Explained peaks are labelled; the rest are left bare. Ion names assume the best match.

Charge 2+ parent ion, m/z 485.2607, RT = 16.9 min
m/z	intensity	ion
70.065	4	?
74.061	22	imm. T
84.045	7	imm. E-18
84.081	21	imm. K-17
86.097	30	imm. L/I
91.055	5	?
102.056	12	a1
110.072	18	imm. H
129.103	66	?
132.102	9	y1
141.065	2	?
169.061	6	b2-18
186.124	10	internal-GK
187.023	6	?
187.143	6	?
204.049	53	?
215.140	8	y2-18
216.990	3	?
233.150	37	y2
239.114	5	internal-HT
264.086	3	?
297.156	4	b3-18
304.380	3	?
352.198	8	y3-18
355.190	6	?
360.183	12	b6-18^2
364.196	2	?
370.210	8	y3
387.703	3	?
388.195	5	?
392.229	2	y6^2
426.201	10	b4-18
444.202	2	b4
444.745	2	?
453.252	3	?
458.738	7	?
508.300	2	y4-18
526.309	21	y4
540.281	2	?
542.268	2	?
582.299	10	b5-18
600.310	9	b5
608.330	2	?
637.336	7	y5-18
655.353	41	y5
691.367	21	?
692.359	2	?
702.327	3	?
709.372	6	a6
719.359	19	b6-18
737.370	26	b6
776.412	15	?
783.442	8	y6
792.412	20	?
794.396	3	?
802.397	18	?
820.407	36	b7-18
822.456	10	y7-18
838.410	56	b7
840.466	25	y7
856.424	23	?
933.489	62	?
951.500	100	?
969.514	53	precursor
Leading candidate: EGKERHTL (confidence 0.99)
PTMs: none; Calculated monoisotopic mass: 968.5039 Da; Intensity explained: 55%; Protein match: SAGA-associated factor 29 (SGF29, Q96ES7); Organism: Homo sapiens; Order not fixed by the main ion series: none

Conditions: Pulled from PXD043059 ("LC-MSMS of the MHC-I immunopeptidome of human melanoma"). This sample is of Homo sapiens origin. Experimental condition: extract: MHC class I immunoprecipitated peptides. Proteolytic digestion was not part of the sample preparation. The measurements were made on orbitrap.